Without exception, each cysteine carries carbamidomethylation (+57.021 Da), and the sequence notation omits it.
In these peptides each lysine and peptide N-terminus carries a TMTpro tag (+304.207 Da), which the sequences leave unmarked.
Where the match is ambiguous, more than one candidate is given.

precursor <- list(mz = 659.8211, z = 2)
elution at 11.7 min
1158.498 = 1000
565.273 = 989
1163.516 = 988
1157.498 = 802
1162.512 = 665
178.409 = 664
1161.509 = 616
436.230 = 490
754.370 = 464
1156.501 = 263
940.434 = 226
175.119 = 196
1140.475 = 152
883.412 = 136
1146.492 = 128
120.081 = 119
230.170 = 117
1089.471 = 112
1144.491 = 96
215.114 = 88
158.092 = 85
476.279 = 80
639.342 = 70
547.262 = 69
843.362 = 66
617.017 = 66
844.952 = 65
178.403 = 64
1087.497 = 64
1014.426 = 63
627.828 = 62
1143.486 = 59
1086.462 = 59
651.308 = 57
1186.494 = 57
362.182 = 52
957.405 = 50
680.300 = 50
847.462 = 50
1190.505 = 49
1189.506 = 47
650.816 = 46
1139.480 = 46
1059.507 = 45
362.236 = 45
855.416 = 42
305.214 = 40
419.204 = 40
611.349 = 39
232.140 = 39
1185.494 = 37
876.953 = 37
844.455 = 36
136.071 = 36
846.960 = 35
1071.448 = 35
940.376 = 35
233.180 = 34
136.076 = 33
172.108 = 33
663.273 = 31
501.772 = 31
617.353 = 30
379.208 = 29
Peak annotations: 565.273 is y5; 436.230 is y4; 754.370 is b4; 940.434 is b6; 175.119 is y1; 883.412 is b5; 120.081 is imm(F); 215.114 is y2-17; 158.092 is y1-17; 476.279 is b2; 639.342 is b3; 547.262 is y5-18; 843.362 is y7; 1087.497 is b7; 651.308 is precursor-17(2+); 362.182 is y3-17; 957.405 is y8; 680.300 is y6; 650.816 is precursor-18(2+); 1059.507 is a7; 362.236 is b1; 855.416 is a5; 305.214 is whole tag; 419.204 is y4-17; 611.349 is a3; 232.140 is y2; 940.376 is y8-17; 136.076 is imm(Y); 663.273 is y6-17; 379.208 is y3
Potential peptides: {"GNYDEGFGR": 0.99}
PTMs: only the fixed ones; Formula: C51[13C]7H84N14[15N]2O19; Calculated mass: 1317.6274 Da; Error: +0.2 ppm; Backbone bonds with an ion: 8 of 8; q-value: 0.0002; Protein match: LIM domain-containing protein 2 (LIMD2, Q9BT23); Protein positions: 100-108; Taxon: Homo sapiens

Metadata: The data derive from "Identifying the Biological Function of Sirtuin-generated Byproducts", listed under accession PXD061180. Organism of origin: Homo sapiens. Conditions of this sample: strain: HCT116; material: cell lysate; extract: soluble fraction after 48-58 °C heat gradient; multiplexed treatments: water control, O-acetyl-ADP-ribose, ADP-ribose, nicotinamide, NAD, AMP (1 mM each). Digest: trypsin. Instrument: Orbitrap Fusion Lumos; fragmentation: HCD.